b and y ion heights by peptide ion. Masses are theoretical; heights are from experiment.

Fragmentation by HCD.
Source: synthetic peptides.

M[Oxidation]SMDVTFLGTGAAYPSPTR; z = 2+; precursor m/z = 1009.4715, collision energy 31
175.119 6 y1
235.075 18 b2
366.115 15 b3
373.219 7 y3
481.142 38 b4
557.304 47 y5
580.211 5 b5
720.367 19 y6
791.405 10 y7
862.442 6 y8
919.463 22 y9
1020.511 18 y10
1077.532 100 y11
1190.616 44 y12
1337.685 36 y13
1438.733 48 y14
1537.801 10 y15
1652.828 11 y16

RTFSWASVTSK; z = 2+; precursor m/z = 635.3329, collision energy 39
147.113 56 y1
234.145 79 y2
258.156 2 b2
335.193 44 y3
339.672 7 b5++
375.190 5 b6++
405.224 7 b3
418.706 7 b7++
434.261 5 y4
492.257 28 b4
521.293 7 y5
592.330 6 y6
678.336 45 b5
749.373 55 b6
778.409 2 y7
836.405 100 b7
865.441 2 y8
935.473 27 b8
1036.521 13 b9
1123.553 6 b10

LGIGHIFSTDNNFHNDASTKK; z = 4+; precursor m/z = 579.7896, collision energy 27
147.113 5 y1
171.113 9 b2
296.184 1 b6++
450.730 2 y8++
478.277 11 b5
534.325 3 y5
581.286 2 y10++
591.361 2 b6
638.307 9 y11++
659.313 5 y17+++
678.321 18 y18+++
695.821 7 y12++
716.015 24 y19+++
724.015 2 b20+++
735.022 100 y20+++
738.430 2 b7
746.345 8 y13++
763.394 7 y7
789.861 14 y14++
863.395 19 y15++
900.453 3 y8
919.937 9 y16++

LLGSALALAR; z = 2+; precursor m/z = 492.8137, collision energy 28
175.119 2 y1
227.175 24 b2
246.156 2 y2
284.197 4 b3
359.240 4 y3
371.229 2 b4
430.277 12 y4
436.272 2 y9++
442.266 3 b5
543.361 13 y5
614.398 10 y6
701.430 8 y7
758.452 100 y8
871.536 9 y9

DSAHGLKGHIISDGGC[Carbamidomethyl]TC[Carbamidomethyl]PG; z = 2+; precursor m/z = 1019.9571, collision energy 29
173.092 55 y2
333.123 47 y3
411.162 27 b4
434.170 4 y4
468.184 19 b5
565.309 5 b11++
581.268 23 b6
608.825 4 b12++
666.339 10 b13++
708.244 5 y7
709.363 14 b7
723.360 13 b15++
766.384 10 b8
803.376 28 b16++
853.899 29 b17++
883.409 14 y17++
903.443 21 b9
910.303 11 y9
918.928 4 y18++
933.915 100 b18++
982.441 4 b19++
1016.527 30 b10
1023.387 8 y10
1129.611 46 b11
1216.643 5 b12
1273.530 4 y12
1330.551 5 y13
1331.670 18 b13

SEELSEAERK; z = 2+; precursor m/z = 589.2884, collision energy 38
147.113 3 y1
217.082 100 b2
303.214 12 y2
346.124 46 b3
360.188 5 y6++
416.730 4 y7++
432.257 6 y3
459.209 2 b4
481.251 3 y8++
503.294 26 y4
632.336 25 y5
719.368 89 y6
832.452 41 y7
875.363 2 b8
961.495 34 y8